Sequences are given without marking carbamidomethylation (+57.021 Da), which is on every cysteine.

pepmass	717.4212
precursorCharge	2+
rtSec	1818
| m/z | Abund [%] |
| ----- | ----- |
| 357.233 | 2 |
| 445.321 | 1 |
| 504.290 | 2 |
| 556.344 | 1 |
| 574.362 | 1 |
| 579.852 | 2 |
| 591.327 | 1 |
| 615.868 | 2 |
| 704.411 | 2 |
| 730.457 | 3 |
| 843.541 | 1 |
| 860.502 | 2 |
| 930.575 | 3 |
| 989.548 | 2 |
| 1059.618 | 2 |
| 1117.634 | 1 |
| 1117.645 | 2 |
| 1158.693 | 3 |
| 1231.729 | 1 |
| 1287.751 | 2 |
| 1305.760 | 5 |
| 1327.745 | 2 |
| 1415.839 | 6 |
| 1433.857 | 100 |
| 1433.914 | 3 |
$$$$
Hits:
  KFVESLGVEKIGK (0.99)
Formula: C66H112N16O19
Calculated mass: 1432.8290 Da
Precursor error: -0.8 ppm
Explained intensity: 90%
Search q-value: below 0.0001
Interpreted peaks: 357.233 (b3-H2O); 445.321 (y4); 504.290 (b4); 574.362 (y5); 579.852 (y11^2+); 591.327 (b5); 615.868 (b11^2+); 704.411 (b6); 730.457 (y7); 843.541 (y8); 860.502 (b8); 930.575 (y9); 989.548 (b9); 1059.618 (y10); 1117.634 (b10); 1158.693 (y11); 1287.751 (b12); 1305.760 (y12); 1433.857 (precursor)

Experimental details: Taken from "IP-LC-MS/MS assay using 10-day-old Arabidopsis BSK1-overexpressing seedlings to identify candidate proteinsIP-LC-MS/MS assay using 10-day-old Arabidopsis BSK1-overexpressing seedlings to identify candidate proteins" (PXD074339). The biological source of the sample is Arabidopsis thaliana. Protease for the digest: trypsin. Precursors were fragmented using CID; instrument: timsTOF Pro.